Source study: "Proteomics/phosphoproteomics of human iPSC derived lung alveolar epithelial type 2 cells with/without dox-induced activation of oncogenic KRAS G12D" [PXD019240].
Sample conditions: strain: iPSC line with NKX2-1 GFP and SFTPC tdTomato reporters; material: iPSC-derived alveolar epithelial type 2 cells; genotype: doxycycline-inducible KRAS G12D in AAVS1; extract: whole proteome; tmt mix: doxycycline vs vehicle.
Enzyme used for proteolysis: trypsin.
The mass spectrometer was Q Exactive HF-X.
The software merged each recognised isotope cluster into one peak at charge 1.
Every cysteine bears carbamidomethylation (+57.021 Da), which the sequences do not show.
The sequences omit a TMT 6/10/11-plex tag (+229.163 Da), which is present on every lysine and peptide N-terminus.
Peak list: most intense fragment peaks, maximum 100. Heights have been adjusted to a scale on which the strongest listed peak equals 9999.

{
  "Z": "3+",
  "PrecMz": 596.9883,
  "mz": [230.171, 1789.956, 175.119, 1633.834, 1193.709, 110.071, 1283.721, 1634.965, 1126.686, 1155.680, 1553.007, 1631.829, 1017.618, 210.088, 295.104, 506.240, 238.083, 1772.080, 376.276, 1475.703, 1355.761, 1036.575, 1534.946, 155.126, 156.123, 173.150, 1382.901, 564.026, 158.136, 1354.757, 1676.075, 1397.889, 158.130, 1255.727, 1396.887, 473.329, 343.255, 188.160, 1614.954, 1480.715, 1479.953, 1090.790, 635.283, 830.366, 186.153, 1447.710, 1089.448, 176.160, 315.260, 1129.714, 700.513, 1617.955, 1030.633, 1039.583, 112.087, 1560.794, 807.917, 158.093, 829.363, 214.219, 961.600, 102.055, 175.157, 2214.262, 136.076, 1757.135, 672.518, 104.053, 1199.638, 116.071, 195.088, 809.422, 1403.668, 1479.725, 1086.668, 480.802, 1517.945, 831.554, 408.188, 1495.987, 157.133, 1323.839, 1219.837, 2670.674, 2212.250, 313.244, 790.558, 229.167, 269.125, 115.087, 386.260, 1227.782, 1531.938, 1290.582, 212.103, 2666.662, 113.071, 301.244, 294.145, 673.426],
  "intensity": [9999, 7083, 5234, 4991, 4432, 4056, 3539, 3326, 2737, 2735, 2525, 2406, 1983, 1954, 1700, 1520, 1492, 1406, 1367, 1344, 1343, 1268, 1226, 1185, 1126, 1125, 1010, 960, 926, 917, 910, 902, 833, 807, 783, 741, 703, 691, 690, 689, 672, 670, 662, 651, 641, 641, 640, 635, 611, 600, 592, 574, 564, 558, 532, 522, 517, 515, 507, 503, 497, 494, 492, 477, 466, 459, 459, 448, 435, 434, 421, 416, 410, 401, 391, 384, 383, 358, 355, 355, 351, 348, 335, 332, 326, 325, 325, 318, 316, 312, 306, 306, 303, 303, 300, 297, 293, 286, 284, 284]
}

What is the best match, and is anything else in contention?
LKMEGHEAMER
Certainty: 0.99

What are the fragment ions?
imm. E = 102.055 | imm. M = 104.053 | imm. H = 110.071 | imm. R-NH3 = 112.087 | y(1)-NH3 = 158.093 | y(1) = 175.119 | cleaved tag = 230.171 | a(1) = 315.260 | b(1) = 343.255 | b(4)++ = 480.802 | y(4) = 506.240 | y(5) = 635.283 | a(2) = 672.518 | b(2) = 700.513 | b(10)++ = 807.917 | y(7) = 829.363 | b(3) = 831.554 | b(5) = 1017.618 | y(9) = 1089.448 | a(7) = 1255.727 | b(7) = 1283.721 | b(8) = 1354.757 | b(8) 13C = 1355.761

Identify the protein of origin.
Transcriptional repressor p66-beta (GATAD2B, Q8WXI9), residues 32 to 42.